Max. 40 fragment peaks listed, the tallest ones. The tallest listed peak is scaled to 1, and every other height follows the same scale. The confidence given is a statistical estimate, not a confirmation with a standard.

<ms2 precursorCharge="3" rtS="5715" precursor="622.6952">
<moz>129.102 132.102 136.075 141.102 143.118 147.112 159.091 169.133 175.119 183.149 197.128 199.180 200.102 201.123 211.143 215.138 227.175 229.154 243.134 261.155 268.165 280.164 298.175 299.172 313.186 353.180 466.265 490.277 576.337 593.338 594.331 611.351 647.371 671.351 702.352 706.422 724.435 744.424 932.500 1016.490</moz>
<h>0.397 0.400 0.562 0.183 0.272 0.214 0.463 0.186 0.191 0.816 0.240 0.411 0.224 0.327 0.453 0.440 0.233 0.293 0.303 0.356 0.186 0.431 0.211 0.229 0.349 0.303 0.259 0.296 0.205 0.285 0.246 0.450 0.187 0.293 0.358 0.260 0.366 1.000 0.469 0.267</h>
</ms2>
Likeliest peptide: QALLGAGLPLSTPATTINK
Certainty: almost certain, 99%
Explained intensity: 45% | Bond coverage: 10 of 18 | From protein: Acetyl-CoA acetyltransferase, mitochondrial (acat1, Q6AZA0) | Protein positions: 99-117 | Taxon: Danio rerio | Measured neutral mass: 1865.064 Da | Residues whose order the peaks leave open: Q1-A2, L4-G7, P9-L10, S11-T12, T15-I17
Marked peaks:
- 744.424: y_7
- 932.500: y_9
- 611.351: b_7
- 280.164: PLS-H2O internal
- 129.102: y_1-H2O
- 724.435: b_8
- 261.155: y_2
- 313.186: b_3
- 593.338: b_7-H2O
- 706.422: b_8-H2O
- 466.265: b_5-NH3
- 299.172: LGAG internal
- 200.102: b_2
- 147.112: y_1
- 298.175: PLS internal
- 576.337: y_5
- 647.371: y_6
- 268.165: GLP internal

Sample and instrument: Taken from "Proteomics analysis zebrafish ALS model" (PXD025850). The sample under study is from Danio rerio. Sample details: material: whole larvae; time: 6 days post fertilization. Cleavage enzyme: trypsin. Source instrument: Q Exactive.